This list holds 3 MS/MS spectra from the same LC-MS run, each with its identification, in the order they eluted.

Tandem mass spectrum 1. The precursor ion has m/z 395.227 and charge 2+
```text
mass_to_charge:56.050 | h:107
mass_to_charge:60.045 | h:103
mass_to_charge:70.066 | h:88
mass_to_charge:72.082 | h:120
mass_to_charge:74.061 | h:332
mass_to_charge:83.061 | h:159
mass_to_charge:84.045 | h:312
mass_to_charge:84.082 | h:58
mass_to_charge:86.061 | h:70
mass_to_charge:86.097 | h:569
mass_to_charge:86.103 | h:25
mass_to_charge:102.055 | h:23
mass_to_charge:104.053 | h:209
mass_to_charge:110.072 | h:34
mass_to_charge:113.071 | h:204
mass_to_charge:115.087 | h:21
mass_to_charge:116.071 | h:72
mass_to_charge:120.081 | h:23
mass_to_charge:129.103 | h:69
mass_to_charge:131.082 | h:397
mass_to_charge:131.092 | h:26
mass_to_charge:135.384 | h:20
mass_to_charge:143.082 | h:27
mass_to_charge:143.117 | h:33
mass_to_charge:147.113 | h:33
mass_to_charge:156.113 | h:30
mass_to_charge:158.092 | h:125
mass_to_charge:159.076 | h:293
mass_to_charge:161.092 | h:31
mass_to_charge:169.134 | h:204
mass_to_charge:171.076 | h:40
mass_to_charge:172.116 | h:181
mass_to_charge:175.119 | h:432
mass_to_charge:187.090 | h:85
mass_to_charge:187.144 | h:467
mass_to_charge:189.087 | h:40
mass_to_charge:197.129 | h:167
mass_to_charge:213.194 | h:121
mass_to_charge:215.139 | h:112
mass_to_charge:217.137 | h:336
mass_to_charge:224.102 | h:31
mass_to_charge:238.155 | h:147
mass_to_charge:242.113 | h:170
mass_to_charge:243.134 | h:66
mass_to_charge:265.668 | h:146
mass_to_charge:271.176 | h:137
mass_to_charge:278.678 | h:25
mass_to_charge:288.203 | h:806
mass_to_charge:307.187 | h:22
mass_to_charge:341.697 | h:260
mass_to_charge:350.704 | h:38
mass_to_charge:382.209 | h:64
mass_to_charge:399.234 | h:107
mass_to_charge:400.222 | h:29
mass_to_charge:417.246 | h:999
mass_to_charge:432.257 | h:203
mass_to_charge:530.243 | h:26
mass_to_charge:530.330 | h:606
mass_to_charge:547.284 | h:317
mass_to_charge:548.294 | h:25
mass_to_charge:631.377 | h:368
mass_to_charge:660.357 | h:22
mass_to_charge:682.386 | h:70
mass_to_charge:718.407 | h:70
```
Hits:
1. ASTIEIR	99%
PTMs: none
Molecular formula: C33H60N10O12
Taxon: Dreissena polymorpha
Order not shown by the fragments: none
Fragment assignments:
```text
mass_to_charge:56.050 | h:107 | annotation:unknown
mass_to_charge:60.045 | h:103 | annotation:S immonium
mass_to_charge:70.066 | h:88 | annotation:unknown
mass_to_charge:72.082 | h:120 | annotation:unknown
mass_to_charge:74.061 | h:332 | annotation:T immonium
mass_to_charge:83.061 | h:159 | annotation:unknown
mass_to_charge:84.045 | h:312 | annotation:E-18 immonium
mass_to_charge:84.082 | h:58 | annotation:unknown
mass_to_charge:86.061 | h:70 | annotation:unknown
mass_to_charge:86.097 | h:569 | annotation:L/I immonium
mass_to_charge:86.103 | h:25 | annotation:unknown
mass_to_charge:102.055 | h:23 | annotation:E immonium
mass_to_charge:104.053 | h:209 | annotation:unknown
mass_to_charge:110.072 | h:34 | annotation:unknown
mass_to_charge:113.071 | h:204 | annotation:unknown
mass_to_charge:115.087 | h:21 | annotation:unknown
mass_to_charge:116.071 | h:72 | annotation:unknown
mass_to_charge:120.081 | h:23 | annotation:unknown
mass_to_charge:129.103 | h:69 | annotation:unknown
mass_to_charge:131.082 | h:397 | annotation:a2
mass_to_charge:131.092 | h:26 | annotation:unknown
mass_to_charge:135.384 | h:20 | annotation:unknown
mass_to_charge:143.082 | h:27 | annotation:unknown
mass_to_charge:143.117 | h:33 | annotation:unknown
mass_to_charge:147.113 | h:33 | annotation:unknown
mass_to_charge:156.113 | h:30 | annotation:unknown
mass_to_charge:158.092 | h:125 | annotation:y1-17
mass_to_charge:159.076 | h:293 | annotation:b2
mass_to_charge:161.092 | h:31 | annotation:ST-28 internal
mass_to_charge:169.134 | h:204 | annotation:unknown
mass_to_charge:171.076 | h:40 | annotation:ST-18 internal
mass_to_charge:172.116 | h:181 | annotation:unknown
mass_to_charge:175.119 | h:432 | annotation:y1
mass_to_charge:187.090 | h:85 | annotation:unknown
mass_to_charge:187.144 | h:467 | annotation:TI-28 internal
mass_to_charge:189.087 | h:40 | annotation:ST internal
mass_to_charge:197.129 | h:167 | annotation:TI-18 internal
mass_to_charge:213.194 | h:121 | annotation:unknown
mass_to_charge:215.139 | h:112 | annotation:TI internal
mass_to_charge:217.137 | h:336 | annotation:unknown
mass_to_charge:224.102 | h:31 | annotation:unknown
mass_to_charge:238.155 | h:147 | annotation:unknown
mass_to_charge:242.113 | h:170 | annotation:b3-18
mass_to_charge:243.134 | h:66 | annotation:IE internal
mass_to_charge:265.668 | h:146 | annotation:y4^2+
mass_to_charge:271.176 | h:137 | annotation:y2-17
mass_to_charge:278.678 | h:25 | annotation:unknown
mass_to_charge:288.203 | h:806 | annotation:y2
mass_to_charge:307.187 | h:22 | annotation:y5-18^2+
mass_to_charge:341.697 | h:260 | annotation:unknown
mass_to_charge:350.704 | h:38 | annotation:y6-18^2+
mass_to_charge:382.209 | h:64 | annotation:unknown
mass_to_charge:399.234 | h:107 | annotation:y3-18
mass_to_charge:400.222 | h:29 | annotation:y3-17
mass_to_charge:417.246 | h:999 | annotation:y3
mass_to_charge:432.257 | h:203 | annotation:unknown
mass_to_charge:530.243 | h:26 | annotation:unknown
mass_to_charge:530.330 | h:606 | annotation:y4
mass_to_charge:547.284 | h:317 | annotation:unknown
mass_to_charge:548.294 | h:25 | annotation:unknown
mass_to_charge:631.377 | h:368 | annotation:y5
mass_to_charge:660.357 | h:22 | annotation:unknown
mass_to_charge:682.386 | h:70 | annotation:unknown
mass_to_charge:718.407 | h:70 | annotation:y6
```

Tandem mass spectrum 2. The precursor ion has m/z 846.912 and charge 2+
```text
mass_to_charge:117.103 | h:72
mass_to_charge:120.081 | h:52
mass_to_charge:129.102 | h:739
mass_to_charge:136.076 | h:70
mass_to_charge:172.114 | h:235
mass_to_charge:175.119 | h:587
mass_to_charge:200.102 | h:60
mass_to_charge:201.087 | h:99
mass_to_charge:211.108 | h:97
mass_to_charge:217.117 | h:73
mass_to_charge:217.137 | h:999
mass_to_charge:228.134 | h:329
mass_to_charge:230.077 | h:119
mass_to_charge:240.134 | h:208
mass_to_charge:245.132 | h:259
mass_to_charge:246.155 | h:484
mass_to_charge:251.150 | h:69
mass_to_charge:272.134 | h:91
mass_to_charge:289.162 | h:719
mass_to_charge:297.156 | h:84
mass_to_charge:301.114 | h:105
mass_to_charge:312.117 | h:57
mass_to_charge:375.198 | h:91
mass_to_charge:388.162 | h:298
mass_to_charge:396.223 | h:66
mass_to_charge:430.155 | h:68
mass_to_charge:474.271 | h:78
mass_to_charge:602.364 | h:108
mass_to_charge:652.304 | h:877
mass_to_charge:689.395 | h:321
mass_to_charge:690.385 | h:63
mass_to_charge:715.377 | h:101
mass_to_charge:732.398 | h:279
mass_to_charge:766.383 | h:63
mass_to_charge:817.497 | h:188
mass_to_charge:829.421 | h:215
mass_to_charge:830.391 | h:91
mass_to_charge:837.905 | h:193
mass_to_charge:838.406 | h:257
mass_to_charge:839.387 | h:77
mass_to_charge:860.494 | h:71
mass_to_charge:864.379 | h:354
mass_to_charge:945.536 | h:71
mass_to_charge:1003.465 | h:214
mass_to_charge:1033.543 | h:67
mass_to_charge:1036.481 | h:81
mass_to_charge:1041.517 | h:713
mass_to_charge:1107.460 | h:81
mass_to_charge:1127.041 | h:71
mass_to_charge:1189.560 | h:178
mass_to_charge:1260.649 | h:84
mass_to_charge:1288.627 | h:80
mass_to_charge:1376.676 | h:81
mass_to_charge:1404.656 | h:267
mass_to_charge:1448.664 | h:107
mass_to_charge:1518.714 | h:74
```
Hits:
1. VQC(+57.02)VSVRPDSFENR	90%
PTMs: carbamidomethylation on C3
Molecular formula: C70H113N23O24S
Taxon: Dreissena polymorpha
Order not shown by the fragments: V1-Q2, V4-R7, P8-D9, S10-E12
Fragment assignments:
```text
mass_to_charge:117.103 | h:72 | annotation:unknown
mass_to_charge:120.081 | h:52 | annotation:F immonium
mass_to_charge:129.102 | h:739 | annotation:unknown
mass_to_charge:136.076 | h:70 | annotation:unknown
mass_to_charge:172.114 | h:235 | annotation:unknown
mass_to_charge:175.119 | h:587 | annotation:y1
mass_to_charge:200.102 | h:60 | annotation:unknown
mass_to_charge:201.087 | h:99 | annotation:unknown
mass_to_charge:211.108 | h:97 | annotation:b2-17
mass_to_charge:217.117 | h:73 | annotation:unknown
mass_to_charge:217.137 | h:999 | annotation:unknown
mass_to_charge:228.134 | h:329 | annotation:b2
mass_to_charge:230.077 | h:119 | annotation:unknown
mass_to_charge:240.134 | h:208 | annotation:unknown
mass_to_charge:245.132 | h:259 | annotation:unknown
mass_to_charge:246.155 | h:484 | annotation:unknown
mass_to_charge:251.150 | h:69 | annotation:unknown
mass_to_charge:272.134 | h:91 | annotation:y2-17
mass_to_charge:289.162 | h:719 | annotation:y2
mass_to_charge:297.156 | h:84 | annotation:unknown
mass_to_charge:301.114 | h:105 | annotation:unknown
mass_to_charge:312.117 | h:57 | annotation:unknown
mass_to_charge:375.198 | h:91 | annotation:unknown
mass_to_charge:388.162 | h:298 | annotation:b3
mass_to_charge:396.223 | h:66 | annotation:unknown
mass_to_charge:430.155 | h:68 | annotation:unknown
mass_to_charge:474.271 | h:78 | annotation:unknown
mass_to_charge:602.364 | h:108 | annotation:unknown
mass_to_charge:652.304 | h:877 | annotation:y5
mass_to_charge:689.395 | h:321 | annotation:unknown
mass_to_charge:690.385 | h:63 | annotation:unknown
mass_to_charge:715.377 | h:101 | annotation:unknown
mass_to_charge:732.398 | h:279 | annotation:unknown
mass_to_charge:766.383 | h:63 | annotation:unknown
mass_to_charge:817.497 | h:188 | annotation:unknown
mass_to_charge:829.421 | h:215 | annotation:unknown
mass_to_charge:830.391 | h:91 | annotation:unknown
mass_to_charge:837.905 | h:193 | annotation:precursor-18^2+
mass_to_charge:838.406 | h:257 | annotation:precursor-17^2+
mass_to_charge:839.387 | h:77 | annotation:unknown
mass_to_charge:860.494 | h:71 | annotation:unknown
mass_to_charge:864.379 | h:354 | annotation:y7
mass_to_charge:945.536 | h:71 | annotation:unknown
mass_to_charge:1003.465 | h:214 | annotation:y8-17
mass_to_charge:1033.543 | h:67 | annotation:unknown
mass_to_charge:1036.481 | h:81 | annotation:unknown
mass_to_charge:1041.517 | h:713 | annotation:b9
mass_to_charge:1107.460 | h:81 | annotation:unknown
mass_to_charge:1127.041 | h:71 | annotation:unknown
mass_to_charge:1189.560 | h:178 | annotation:y10-17
mass_to_charge:1260.649 | h:84 | annotation:unknown
mass_to_charge:1288.627 | h:80 | annotation:y11-17
mass_to_charge:1376.676 | h:81 | annotation:unknown
mass_to_charge:1404.656 | h:267 | annotation:b12
mass_to_charge:1448.664 | h:107 | annotation:y12-17
mass_to_charge:1518.714 | h:74 | annotation:b13
```

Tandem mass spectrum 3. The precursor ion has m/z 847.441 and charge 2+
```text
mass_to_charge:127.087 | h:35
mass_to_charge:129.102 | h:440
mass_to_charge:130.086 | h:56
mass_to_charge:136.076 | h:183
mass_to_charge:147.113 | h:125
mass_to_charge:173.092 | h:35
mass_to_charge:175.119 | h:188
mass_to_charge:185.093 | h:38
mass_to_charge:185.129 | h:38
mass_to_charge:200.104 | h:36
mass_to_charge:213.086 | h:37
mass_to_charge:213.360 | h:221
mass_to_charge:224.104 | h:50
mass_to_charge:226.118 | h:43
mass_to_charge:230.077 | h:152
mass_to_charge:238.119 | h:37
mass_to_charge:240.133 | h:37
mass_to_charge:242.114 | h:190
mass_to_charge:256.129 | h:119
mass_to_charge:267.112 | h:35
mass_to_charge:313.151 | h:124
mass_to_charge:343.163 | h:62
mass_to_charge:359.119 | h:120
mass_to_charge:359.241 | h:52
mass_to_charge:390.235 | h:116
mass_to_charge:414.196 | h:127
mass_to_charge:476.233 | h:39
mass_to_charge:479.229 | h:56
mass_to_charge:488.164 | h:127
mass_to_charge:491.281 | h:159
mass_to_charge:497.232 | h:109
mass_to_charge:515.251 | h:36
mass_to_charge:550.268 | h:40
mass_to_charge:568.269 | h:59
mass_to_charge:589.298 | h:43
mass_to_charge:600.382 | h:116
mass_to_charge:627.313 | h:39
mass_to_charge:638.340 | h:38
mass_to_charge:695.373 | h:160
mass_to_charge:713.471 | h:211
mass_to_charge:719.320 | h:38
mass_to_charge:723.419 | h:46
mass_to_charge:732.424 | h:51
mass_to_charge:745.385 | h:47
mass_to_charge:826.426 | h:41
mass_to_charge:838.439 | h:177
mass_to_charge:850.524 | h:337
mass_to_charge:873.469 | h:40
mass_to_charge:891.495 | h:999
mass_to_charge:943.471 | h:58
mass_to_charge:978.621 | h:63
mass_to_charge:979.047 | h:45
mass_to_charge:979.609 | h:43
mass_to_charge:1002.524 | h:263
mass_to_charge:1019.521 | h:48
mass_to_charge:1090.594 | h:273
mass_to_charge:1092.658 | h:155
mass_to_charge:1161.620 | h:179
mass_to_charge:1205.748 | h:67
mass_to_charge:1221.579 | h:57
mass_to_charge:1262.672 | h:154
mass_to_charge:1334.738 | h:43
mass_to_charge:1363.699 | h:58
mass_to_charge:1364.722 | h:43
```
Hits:
1. ASTATTAAQPVGFTSGVK	99%
PTMs: none
Molecular formula: C73H120N20O26
Taxon: Dreissena polymorpha
Order not shown by the fragments: A1-T5, A8-Q9, P10-V11, G12-F13, S15-V17
Fragment assignments:
```text
mass_to_charge:127.087 | h:35 | annotation:unknown
mass_to_charge:129.102 | h:440 | annotation:y1-18
mass_to_charge:130.086 | h:56 | annotation:y1-17
mass_to_charge:136.076 | h:183 | annotation:unknown
mass_to_charge:147.113 | h:125 | annotation:y1
mass_to_charge:173.092 | h:35 | annotation:TA internal
mass_to_charge:175.119 | h:188 | annotation:unknown
mass_to_charge:185.093 | h:38 | annotation:unknown
mass_to_charge:185.129 | h:38 | annotation:unknown
mass_to_charge:200.104 | h:36 | annotation:AQ internal
mass_to_charge:213.086 | h:37 | annotation:unknown
mass_to_charge:213.360 | h:221 | annotation:unknown
mass_to_charge:224.104 | h:50 | annotation:unknown
mass_to_charge:226.118 | h:43 | annotation:QP internal
mass_to_charge:230.077 | h:152 | annotation:unknown
mass_to_charge:238.119 | h:37 | annotation:unknown
mass_to_charge:240.133 | h:37 | annotation:unknown
mass_to_charge:242.114 | h:190 | annotation:b3-18
mass_to_charge:256.129 | h:119 | annotation:unknown
mass_to_charge:267.112 | h:35 | annotation:unknown
mass_to_charge:313.151 | h:124 | annotation:b4-18
mass_to_charge:343.163 | h:62 | annotation:unknown
mass_to_charge:359.119 | h:120 | annotation:unknown
mass_to_charge:359.241 | h:52 | annotation:unknown
mass_to_charge:390.235 | h:116 | annotation:y4
mass_to_charge:414.196 | h:127 | annotation:b5-18
mass_to_charge:476.233 | h:39 | annotation:unknown
mass_to_charge:479.229 | h:56 | annotation:unknown
mass_to_charge:488.164 | h:127 | annotation:unknown
mass_to_charge:491.281 | h:159 | annotation:y5
mass_to_charge:497.232 | h:109 | annotation:unknown
mass_to_charge:515.251 | h:36 | annotation:b6-18
mass_to_charge:550.268 | h:40 | annotation:unknown
mass_to_charge:568.269 | h:59 | annotation:unknown
mass_to_charge:589.298 | h:43 | annotation:PVGFTS internal
mass_to_charge:600.382 | h:116 | annotation:unknown
mass_to_charge:627.313 | h:39 | annotation:unknown
mass_to_charge:638.340 | h:38 | annotation:unknown
mass_to_charge:695.373 | h:160 | annotation:y7
mass_to_charge:713.471 | h:211 | annotation:unknown
mass_to_charge:719.320 | h:38 | annotation:unknown
mass_to_charge:723.419 | h:46 | annotation:unknown
mass_to_charge:732.424 | h:51 | annotation:unknown
mass_to_charge:745.385 | h:47 | annotation:unknown
mass_to_charge:826.426 | h:41 | annotation:unknown
mass_to_charge:838.439 | h:177 | annotation:precursor-18^2+
mass_to_charge:850.524 | h:337 | annotation:unknown
mass_to_charge:873.469 | h:40 | annotation:unknown
mass_to_charge:891.495 | h:999 | annotation:y9
mass_to_charge:943.471 | h:58 | annotation:unknown
mass_to_charge:978.621 | h:63 | annotation:unknown
mass_to_charge:979.047 | h:45 | annotation:unknown
mass_to_charge:979.609 | h:43 | annotation:unknown
mass_to_charge:1002.524 | h:263 | annotation:y10-17
mass_to_charge:1019.521 | h:48 | annotation:unknown
mass_to_charge:1090.594 | h:273 | annotation:y11
mass_to_charge:1092.658 | h:155 | annotation:unknown
mass_to_charge:1161.620 | h:179 | annotation:y12
mass_to_charge:1205.748 | h:67 | annotation:unknown
mass_to_charge:1221.579 | h:57 | annotation:unknown
mass_to_charge:1262.672 | h:154 | annotation:y13
mass_to_charge:1334.738 | h:43 | annotation:unknown
mass_to_charge:1363.699 | h:58 | annotation:unknown
mass_to_charge:1364.722 | h:43 | annotation:unknown
```

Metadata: The material is from Dreissena polymorpha. Enzyme: trypsin. The instrument in this experiment was Q Exactive.